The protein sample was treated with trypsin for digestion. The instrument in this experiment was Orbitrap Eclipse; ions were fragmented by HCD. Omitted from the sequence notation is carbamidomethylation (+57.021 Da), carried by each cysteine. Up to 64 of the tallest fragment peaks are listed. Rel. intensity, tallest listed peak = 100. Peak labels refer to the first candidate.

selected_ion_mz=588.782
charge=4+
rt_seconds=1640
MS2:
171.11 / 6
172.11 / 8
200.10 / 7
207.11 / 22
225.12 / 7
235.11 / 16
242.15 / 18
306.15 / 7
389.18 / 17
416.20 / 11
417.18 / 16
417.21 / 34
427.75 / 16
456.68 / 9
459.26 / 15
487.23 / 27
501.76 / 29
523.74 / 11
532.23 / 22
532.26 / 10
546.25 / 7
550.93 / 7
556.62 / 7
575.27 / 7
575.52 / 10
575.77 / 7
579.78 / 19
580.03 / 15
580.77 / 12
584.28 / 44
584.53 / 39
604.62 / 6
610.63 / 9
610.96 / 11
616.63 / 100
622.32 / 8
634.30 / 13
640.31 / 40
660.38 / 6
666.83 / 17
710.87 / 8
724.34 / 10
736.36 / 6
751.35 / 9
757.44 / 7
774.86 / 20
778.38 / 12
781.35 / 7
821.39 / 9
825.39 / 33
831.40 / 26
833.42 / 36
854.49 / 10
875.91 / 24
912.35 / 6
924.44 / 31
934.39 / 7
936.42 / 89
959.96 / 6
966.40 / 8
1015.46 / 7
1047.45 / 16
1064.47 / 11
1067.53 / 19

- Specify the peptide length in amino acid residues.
  The peptide is 21 residues long.

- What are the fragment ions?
  y(4) at 459.26, y(5) at 622.32, y(6) at 736.36, y(7) at 833.42, y(7)++ at 417.21, y(9) at 1067.53, y(11)++ at 666.83, y(12)++ at 724.34, y(13)++ at 774.86, y(14)++ at 825.39, y(15)++ at 875.91, y(15)+++ at 584.28, y(16)++ at 924.44, y(16)+++ at 616.63, y(17)++ at 959.96, y(17)+++ at 640.31, b(2) at 200.10, b(4)-NH3 at 417.18, b(5)-H2O at 487.23, b(14)-H2O++ at 751.35, a(2) at 172.11, precursor-NH3++++ at 584.53, internal AY-CO at 207.11, internal AY at 235.11, internal AAY at 306.15

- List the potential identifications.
  QAAYAPTTTDHQPHPNYPSQK 0.99

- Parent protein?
  Protein kinase C-binding protein 1 isoform X1 (Zmynd8, A0A9J7GD89), residues 1200 to 1220 (not unique: other genes encoding it, 1).

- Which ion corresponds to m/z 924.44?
  The m/z 924.44 peak is y(16)++, meaning the last 16 residues (PTTTDHQPHPNYPSQK), charge 2+.